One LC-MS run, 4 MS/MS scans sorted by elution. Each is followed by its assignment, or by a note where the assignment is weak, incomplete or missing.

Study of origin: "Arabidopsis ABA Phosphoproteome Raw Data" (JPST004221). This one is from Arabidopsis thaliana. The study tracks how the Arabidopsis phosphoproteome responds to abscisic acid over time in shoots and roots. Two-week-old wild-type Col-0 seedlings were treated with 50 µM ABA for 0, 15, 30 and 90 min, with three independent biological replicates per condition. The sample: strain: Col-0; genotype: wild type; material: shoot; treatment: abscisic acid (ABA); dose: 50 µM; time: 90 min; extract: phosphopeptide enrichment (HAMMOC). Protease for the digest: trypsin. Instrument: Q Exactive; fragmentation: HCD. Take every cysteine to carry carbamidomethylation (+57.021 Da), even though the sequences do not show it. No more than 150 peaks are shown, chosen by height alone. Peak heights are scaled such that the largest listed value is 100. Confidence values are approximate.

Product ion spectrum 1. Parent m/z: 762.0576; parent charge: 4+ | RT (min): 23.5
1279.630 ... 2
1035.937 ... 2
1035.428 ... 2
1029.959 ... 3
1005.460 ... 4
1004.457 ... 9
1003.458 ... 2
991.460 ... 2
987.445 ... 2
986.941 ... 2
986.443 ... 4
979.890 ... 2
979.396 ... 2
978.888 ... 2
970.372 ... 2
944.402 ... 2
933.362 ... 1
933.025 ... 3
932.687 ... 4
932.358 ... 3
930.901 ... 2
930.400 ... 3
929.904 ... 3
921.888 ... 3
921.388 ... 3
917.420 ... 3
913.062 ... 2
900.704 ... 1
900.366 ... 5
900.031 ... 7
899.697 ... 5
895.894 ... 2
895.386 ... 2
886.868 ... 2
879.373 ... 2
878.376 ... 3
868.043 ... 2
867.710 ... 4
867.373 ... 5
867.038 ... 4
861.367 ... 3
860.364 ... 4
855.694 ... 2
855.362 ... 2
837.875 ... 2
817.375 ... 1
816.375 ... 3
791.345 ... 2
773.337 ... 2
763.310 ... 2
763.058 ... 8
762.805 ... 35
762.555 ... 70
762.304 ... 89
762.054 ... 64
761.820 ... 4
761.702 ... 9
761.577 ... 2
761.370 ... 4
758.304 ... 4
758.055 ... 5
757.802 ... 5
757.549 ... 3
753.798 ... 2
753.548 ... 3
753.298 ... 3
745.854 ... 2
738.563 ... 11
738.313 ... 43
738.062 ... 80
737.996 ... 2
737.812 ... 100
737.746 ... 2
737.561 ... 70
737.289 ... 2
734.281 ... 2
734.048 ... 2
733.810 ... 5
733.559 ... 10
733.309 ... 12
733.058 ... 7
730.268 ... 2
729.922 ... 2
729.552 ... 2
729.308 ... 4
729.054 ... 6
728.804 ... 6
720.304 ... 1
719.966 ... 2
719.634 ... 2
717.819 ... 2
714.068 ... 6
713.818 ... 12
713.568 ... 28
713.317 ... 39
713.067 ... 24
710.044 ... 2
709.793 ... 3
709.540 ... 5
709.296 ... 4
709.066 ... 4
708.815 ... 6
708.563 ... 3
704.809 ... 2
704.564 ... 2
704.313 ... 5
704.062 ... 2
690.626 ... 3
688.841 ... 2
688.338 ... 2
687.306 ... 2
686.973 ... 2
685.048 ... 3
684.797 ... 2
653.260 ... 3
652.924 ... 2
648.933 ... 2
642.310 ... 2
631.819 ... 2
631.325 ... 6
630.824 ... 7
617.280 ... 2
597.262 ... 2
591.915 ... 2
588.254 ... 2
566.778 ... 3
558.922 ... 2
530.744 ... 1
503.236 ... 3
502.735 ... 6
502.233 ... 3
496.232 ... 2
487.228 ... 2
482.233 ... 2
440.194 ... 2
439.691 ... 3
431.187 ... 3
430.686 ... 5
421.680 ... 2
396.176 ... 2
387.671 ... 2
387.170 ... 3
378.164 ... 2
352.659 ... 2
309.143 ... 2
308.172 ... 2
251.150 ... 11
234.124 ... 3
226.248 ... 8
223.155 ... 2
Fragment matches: y6 (642.310), y8 +SS (816.375), y9 +T (917.420), y10 +S (1004.457), y10++ (502.735), y11++ +K (566.778), y12++ +K (630.824), y13++ +D (688.338), y14++ +D (745.854), y16++ +S[Phospho]D (886.868), y26+++ (932.358), b2 +IH (251.150), b3 +G (308.172), b6 +HGD (617.280), b6++ (309.143), b7 +S (704.313), b7++ (352.659), b8 +S (791.345), b8++ (396.176), b9 +S (878.376), b9++ (439.691), b10 +L (991.460), b10++ (496.232), y10-H2O (986.443), y16-H3PO4++ (837.875), y17-H3PO4++ (895.386), y18-H3PO4++ (978.888), y19-H3PO4++ (1035.428), b8-H2O (773.337), b8-H2O++ (387.170), b9-H2O (860.364), b9-H2O++ (430.686), b10-H2O++ (487.228), b11-H3PO4++ (530.744), b12-H3PO4++ (588.254), a2 (223.155), prec-H3PO4++++ (737.561), prec-H2O++++ (757.549), prec-NH3++++ (757.802), prec++++ (762.054), b8-H2O++ isotope (387.671), b9-H2O++ isotope (431.187), b9++ isotope (440.194), y10++ isotope (503.236), y12++ isotope (631.325), y13++ isotope (688.841), prec-H3PO4++++ isotope (737.812), prec-H3PO4++++ 2nd isotope (738.062), prec-H3PO4++++ 3rd isotope (738.313), prec-NH3++++ isotope (758.055), prec-NH3++++ 2nd isotope (758.304), prec++++ isotope (762.304), prec++++ 2nd isotope (762.555), prec++++ 3rd isotope (762.805), y8 isotope (817.375), b9-H2O isotope (861.367), b9 isotope (879.373), y17-H3PO4++ isotope (895.894), y26+++ isotope (932.687), y26+++ 2nd isotope (933.025), y26+++ 3rd isotope (933.362), y18-H3PO4++ isotope (979.396), y18-H3PO4++ 2nd isotope (979.890), y10-H2O isotope (987.445), y10 isotope (1005.460), y19-H3PO4++ isotope (1035.937)
Proposed peptides: {"IHGHGDSSSLS[Phospho]DS[Phospho]DDDKKSTSSSSSSFK": "98%"}

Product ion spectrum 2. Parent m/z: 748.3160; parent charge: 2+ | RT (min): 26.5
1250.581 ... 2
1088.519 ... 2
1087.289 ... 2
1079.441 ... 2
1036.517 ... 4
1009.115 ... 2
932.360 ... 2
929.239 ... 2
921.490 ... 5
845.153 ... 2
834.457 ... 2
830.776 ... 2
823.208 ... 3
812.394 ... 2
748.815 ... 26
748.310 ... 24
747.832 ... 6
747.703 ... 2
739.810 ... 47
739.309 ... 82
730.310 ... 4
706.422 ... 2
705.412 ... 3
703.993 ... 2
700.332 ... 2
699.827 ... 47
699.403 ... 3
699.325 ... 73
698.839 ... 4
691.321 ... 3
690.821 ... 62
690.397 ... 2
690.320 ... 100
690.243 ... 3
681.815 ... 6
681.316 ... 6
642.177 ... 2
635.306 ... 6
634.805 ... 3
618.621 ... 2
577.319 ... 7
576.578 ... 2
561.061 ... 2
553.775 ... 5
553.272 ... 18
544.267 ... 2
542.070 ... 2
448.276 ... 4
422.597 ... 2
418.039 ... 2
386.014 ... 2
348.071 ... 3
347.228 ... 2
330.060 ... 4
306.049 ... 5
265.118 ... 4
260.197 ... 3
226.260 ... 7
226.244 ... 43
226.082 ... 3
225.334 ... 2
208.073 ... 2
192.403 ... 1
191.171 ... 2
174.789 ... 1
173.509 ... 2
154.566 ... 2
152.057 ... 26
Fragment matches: y2 +LK (260.197), y3 +S (347.228), y4 +T (448.276), y5 +E (577.319), y6 +K (705.412), y7 +E (834.457), y8 +S (921.490), y9 +D (1036.517), y10-H3PO4++ (553.272), y11-H3PO4++ (634.805), a2 (265.118), prec-H3PO4++ (699.325), prec-H2O++ (739.309), prec++ (748.310), y10-H3PO4++ isotope (553.775), prec-H3PO4++ isotope (699.827), prec-H3PO4++ 2nd isotope (700.332), prec-H2O++ isotope (739.810), prec++ isotope (748.815)
Proposed peptides: {"EYS[Phospho]DSEKETSLK": "99%"}

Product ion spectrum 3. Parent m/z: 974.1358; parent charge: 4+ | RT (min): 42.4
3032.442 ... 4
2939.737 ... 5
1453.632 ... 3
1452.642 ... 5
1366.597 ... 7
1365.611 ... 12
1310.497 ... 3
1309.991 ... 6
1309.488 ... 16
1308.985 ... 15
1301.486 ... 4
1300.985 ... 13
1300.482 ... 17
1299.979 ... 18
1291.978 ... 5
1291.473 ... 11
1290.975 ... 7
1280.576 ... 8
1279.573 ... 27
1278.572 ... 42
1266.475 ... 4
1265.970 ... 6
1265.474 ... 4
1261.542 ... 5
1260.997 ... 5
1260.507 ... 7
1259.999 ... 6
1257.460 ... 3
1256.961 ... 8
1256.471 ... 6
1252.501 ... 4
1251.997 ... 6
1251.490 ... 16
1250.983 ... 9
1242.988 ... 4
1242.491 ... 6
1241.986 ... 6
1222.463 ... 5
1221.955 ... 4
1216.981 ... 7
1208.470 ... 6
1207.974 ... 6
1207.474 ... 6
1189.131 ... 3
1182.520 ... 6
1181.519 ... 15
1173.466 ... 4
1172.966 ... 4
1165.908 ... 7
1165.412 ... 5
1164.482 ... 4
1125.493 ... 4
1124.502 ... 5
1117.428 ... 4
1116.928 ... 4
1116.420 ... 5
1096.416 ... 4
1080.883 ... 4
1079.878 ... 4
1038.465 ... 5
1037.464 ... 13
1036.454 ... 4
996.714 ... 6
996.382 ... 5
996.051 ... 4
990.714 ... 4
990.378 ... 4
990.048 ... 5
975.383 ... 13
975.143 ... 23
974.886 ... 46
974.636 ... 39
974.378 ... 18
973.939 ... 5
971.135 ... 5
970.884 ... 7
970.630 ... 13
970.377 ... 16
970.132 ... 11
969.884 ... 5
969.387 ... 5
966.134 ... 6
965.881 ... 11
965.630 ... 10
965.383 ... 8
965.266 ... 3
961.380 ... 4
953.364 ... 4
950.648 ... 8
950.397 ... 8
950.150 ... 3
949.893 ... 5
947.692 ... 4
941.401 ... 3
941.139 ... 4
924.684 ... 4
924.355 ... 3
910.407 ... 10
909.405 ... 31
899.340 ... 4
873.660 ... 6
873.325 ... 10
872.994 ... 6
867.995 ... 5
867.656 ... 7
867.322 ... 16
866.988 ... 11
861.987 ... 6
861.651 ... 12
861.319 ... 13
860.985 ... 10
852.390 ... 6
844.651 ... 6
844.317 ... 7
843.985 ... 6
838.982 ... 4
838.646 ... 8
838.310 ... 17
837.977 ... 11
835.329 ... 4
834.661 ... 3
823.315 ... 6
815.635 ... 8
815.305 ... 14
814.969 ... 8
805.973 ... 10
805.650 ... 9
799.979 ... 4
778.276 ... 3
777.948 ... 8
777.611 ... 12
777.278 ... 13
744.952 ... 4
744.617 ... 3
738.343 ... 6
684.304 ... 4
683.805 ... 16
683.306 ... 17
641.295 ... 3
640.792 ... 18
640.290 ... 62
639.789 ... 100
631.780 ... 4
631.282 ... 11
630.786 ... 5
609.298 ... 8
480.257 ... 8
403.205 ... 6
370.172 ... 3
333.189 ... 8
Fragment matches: y3 +GTR (333.189), y4 +F (480.257), y5 +E (609.298), y6 +E (738.343), y7 +N (852.390), y8 +G (909.405), y9 +Q (1037.464), y10 +S (1124.502), y11 +G (1181.519), y12 +P (1278.572), y12++ (639.789), y13 +S (1365.611), y13++ (683.306), y14 +S (1452.642), y12-NH3 (1261.542), y12-H2O++ (630.786), y12-NH3++ (631.282), b23-NH3++ (1256.471), b24-NH3++ (1299.979), internal PGSQ (370.172), y12-NH3++ isotope (631.780), y12++ isotope (640.290), y12++ 2nd isotope (640.792), y12++ 3rd isotope (641.295), y13++ isotope (683.805), y13++ 2nd isotope (684.304), y8 isotope (910.407), y9 isotope (1038.465), y11 isotope (1182.520), y12 isotope (1279.573), y12 2nd isotope (1280.576), b24-NH3++ isotope (1300.482), b24-NH3++ 2nd isotope (1300.985), b24-NH3++ 3rd isotope (1301.486)
Proposed peptides: {"GFNGHGHDEHGS[Phospho]QDERDSDGNLSSPGSQGNEEFGTR": "45%", "GFNGHGHDEHGSQDERDS[Phospho]DGNLSSPGSQGNEEFGTR": "45%"}
Localization is not certain.

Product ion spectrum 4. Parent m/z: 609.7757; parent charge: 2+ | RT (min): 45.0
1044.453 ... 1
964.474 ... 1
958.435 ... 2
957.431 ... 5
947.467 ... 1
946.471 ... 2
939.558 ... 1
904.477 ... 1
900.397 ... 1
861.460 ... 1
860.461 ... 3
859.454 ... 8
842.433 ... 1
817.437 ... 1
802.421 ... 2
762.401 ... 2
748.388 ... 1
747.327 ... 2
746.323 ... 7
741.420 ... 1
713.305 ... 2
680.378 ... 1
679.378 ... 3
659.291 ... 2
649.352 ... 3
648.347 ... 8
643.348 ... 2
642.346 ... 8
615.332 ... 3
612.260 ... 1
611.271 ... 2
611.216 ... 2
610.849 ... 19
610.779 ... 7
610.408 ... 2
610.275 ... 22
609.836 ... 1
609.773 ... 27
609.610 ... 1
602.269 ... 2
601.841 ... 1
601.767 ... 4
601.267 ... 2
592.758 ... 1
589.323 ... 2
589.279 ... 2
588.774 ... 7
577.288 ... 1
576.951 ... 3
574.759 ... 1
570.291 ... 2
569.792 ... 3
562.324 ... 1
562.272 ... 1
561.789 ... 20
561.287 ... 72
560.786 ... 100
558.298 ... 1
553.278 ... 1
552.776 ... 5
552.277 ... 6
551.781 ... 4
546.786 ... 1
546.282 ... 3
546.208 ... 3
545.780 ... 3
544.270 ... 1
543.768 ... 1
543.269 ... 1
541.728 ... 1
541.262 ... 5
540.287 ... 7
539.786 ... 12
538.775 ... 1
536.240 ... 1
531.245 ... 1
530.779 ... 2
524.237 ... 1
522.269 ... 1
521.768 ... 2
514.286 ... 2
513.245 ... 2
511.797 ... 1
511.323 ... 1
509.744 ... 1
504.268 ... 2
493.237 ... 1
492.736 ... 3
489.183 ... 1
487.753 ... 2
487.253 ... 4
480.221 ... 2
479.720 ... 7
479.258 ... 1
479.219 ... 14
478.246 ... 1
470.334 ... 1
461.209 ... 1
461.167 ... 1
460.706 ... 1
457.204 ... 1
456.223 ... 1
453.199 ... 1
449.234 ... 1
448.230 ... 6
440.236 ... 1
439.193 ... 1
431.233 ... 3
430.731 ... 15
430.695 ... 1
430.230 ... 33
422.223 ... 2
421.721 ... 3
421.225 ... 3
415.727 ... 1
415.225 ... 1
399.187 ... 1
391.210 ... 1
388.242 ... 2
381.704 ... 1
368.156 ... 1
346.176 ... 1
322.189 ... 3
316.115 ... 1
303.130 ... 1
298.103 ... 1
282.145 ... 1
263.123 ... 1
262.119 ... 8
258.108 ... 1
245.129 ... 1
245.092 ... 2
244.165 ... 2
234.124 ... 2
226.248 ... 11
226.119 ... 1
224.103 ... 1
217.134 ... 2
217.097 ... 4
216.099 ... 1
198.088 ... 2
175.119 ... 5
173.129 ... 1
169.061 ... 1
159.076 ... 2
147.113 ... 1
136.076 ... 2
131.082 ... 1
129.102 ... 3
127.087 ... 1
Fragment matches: y1 +R (175.119), y3 +GR (388.242), y5 +GS[Phospho] (612.260), y6 +T (713.305), y7++ +F (430.695), y8 +P (957.431), y8++ (479.219), y9++ +N (536.240), b2 +FN (262.119), y5-H3PO4 (514.286), y6-H3PO4 (615.332), y7-H3PO4 (762.401), y7-H3PO4++ (381.704), y8-H3PO4 (859.454), y8-H3PO4++ (430.230), y9-H3PO4++ (487.253), b2-NH3 (245.092), a2 (234.124), prec-H3PO4++ (560.786), prec-NH3++ (601.267), prec++ (609.773), internal TG-CO (131.082), internal TG (159.076), internal PF-CO (217.134), internal PF (245.129), internal PFT (346.176), b2 isotope (263.123), y8-H3PO4++ isotope (430.731), y8-H3PO4++ 2nd isotope (431.233), y8++ isotope (479.720), y8++ 2nd isotope (480.221), y9-H3PO4++ isotope (487.753), prec-H3PO4++ isotope (561.287), prec-H3PO4++ 2nd isotope (561.789), prec++ isotope (610.275), prec++ 2nd isotope (610.779), y8-H3PO4 isotope (860.461), y8-H3PO4 2nd isotope (861.460), y8 isotope (958.435)
Proposed peptides: {"FNPFTGS[Phospho]GRR": "90%", "FNPFT[Phospho]GSGRR": "10%"}
Localization is not certain.